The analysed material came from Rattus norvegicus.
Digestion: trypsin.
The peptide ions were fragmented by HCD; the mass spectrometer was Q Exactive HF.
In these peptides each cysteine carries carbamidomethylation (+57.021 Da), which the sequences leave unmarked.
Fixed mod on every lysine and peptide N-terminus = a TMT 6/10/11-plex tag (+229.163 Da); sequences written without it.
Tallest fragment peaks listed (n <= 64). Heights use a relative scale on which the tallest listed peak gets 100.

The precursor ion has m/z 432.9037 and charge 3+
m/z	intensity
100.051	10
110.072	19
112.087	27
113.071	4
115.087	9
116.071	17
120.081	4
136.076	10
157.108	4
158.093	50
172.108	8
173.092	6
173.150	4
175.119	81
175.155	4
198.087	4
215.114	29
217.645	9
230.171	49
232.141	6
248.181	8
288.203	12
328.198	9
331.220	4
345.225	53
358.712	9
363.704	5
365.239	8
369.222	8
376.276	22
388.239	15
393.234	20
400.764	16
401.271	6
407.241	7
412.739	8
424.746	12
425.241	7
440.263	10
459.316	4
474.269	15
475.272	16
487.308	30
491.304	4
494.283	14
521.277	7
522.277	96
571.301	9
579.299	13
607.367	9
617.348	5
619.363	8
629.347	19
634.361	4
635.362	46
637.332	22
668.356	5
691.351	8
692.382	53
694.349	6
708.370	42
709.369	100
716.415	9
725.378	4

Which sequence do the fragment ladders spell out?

The uncharged mass of the precursor at m/z 432.9037 (3+) is 1295.689 Da.

From the C-terminus, the y series, with water plus one proton (19.018) as its origin:
y1 175.119: +156.101 = R
y3 369.222: +194.103 = tentatively P + P
y4 440.263: +71.041 = A
y5 571.301: +131.038 = M
y6 668.356: +97.055 = P
y7 725.378: +57.022 = G
How far from the last y ion to MH+? 571.32 = a stretch that the mass alone does not identify

b-ion series, N-terminus onward, starting at 1.007 (a proton):
b(n) 475.272: +474.265 = a gap that could be M + N, after taking off the terminal +229.16
b(n) 629.347: +154.075 = a gap that could be G + P

Across the two ladders, b 475.272 to the complement of y 725.378: 97.05 = P

From these steps alone: [gap 474.265]PGPMA[gap 194.103]R.

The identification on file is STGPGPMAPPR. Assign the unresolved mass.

474.265: [+229.1629]-STG, 474.264 by calculation
194.103: PP, 194.106 by calculation
Peptide mass: 1295.686 Da (calculated).

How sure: confident
Fragment ions: Imm-R-NH3 (112.087), y1-H2O+ (157.108), y1-NH3+ (158.093), y1+ (175.119), whole tag (230.171), y3+ (369.222), y4+ (440.263), b3+ (475.272), y5+ (571.301), b5+ (629.347), y6+ (668.356), y7+ (725.378)